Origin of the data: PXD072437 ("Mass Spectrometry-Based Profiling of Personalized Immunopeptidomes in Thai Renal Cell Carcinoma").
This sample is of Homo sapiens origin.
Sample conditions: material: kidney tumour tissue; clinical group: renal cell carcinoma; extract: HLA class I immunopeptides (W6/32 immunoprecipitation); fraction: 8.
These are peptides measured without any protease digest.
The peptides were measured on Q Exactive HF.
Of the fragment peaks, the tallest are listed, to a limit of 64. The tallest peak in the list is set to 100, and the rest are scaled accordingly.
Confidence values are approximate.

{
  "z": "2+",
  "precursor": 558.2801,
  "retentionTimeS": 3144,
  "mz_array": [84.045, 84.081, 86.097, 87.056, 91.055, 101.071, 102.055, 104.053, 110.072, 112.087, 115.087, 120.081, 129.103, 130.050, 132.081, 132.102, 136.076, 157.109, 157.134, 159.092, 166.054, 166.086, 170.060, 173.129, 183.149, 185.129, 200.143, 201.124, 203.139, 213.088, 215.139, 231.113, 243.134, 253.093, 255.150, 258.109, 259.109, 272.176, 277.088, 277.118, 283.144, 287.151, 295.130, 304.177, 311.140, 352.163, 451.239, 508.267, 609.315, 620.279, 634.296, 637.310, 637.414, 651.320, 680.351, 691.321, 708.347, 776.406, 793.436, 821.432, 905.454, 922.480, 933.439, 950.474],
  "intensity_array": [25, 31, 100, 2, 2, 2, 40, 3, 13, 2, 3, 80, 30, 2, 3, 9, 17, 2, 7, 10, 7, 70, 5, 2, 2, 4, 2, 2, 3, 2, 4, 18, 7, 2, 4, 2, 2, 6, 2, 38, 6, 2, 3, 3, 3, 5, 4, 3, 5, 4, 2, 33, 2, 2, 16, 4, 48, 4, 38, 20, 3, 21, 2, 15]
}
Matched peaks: y1 +F at 166.086 | y2 +E at 295.130 | b2 +RF at 304.177 | b4 +FG at 508.267 | b5 +E at 637.310 | b6 +A at 708.347 | b7 +L at 821.432 | b8 +E at 950.474 | y2-H2O at 277.118 | b2-NH3 at 287.151 | b5-NH3 at 620.279 | b6-NH3 at 691.321 | b8-NH3 at 933.439 | a5 at 609.315 | a6 at 680.351 | a7 at 793.436 | a8 at 922.480 | int(AL-CO) at 157.134 | int(AL) at 185.129 | int(LE-CO) at 215.139 | int(LE) at 243.134 | int(GEA) at 258.109 | int(FFG) at 352.163 | Imm-E-H2O at 84.045 | Imm-L/I at 86.097 | Imm-E at 102.055 | Imm-R-NH3 at 112.087 | Imm-F at 120.081
Proposed peptide: RFFGEALEF [99%]
Formula: C54H74N12O14; Theoretical neutral mass: 1114.5447 Da; Matched intensity: 74%; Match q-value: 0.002; From protein: Zinc finger protein 592 (ZNF592, Q92610); Taxon: Homo sapiens; Measured neutral mass: 1114.546 Da